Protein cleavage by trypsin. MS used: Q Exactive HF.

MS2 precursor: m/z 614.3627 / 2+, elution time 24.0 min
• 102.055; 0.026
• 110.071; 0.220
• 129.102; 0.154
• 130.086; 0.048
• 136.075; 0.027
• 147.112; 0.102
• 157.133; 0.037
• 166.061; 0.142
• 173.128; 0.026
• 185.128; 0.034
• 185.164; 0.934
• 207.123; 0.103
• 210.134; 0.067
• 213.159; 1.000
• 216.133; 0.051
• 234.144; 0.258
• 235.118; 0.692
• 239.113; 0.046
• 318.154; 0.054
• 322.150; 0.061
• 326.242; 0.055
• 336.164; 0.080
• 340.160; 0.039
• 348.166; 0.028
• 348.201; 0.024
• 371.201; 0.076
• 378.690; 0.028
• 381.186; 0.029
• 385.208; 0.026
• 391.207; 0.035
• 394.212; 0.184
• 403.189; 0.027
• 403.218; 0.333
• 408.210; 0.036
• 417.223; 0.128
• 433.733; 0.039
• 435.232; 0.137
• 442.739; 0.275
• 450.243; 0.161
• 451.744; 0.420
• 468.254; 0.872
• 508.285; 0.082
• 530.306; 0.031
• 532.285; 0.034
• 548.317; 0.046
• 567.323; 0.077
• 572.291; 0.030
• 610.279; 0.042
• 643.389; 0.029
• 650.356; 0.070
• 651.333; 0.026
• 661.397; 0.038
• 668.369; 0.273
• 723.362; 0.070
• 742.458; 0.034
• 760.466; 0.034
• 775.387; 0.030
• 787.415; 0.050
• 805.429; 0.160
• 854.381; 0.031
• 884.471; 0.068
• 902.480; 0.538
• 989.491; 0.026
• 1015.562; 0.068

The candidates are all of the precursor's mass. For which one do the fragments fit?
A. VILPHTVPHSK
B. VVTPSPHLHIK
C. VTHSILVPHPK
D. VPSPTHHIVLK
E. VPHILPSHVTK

Choice A (VILPHTVPHSK). The b and y ions that match come to 16 for A, 1 for B, 1 for C, 3 for D and 2 for E.

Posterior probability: 0.99
Fragment matches:
imm. H: 110.07
y1-18: 129.10
y1-17: 130.09
y1: 147.11
a2: 185.16
int. PH-28: 207.12
b2: 213.16
y2-18: 216.13
y2: 234.14
int. PH: 235.12
int. HT: 239.11
int. PHT-18: 318.15
int. PHS: 322.15
b3: 326.24
int. PHT: 336.16
int. LPH: 348.20
y3: 371.20
y7-18^2: 394.21
y7^2: 403.22
int. PHTV: 435.23
y8-18^2: 442.74
y4-18: 450.24
y8^2: 451.74
y4: 468.25
y9^2: 508.29
int. PHTVP: 532.29
y5: 567.32
b6-18: 643.39
y6-18: 650.36
b6: 661.40
y6: 668.37
b7-18: 742.46
b7: 760.47
y7-18: 787.42
y7: 805.43
y8-18: 884.47
y8: 902.48
y9: 1015.56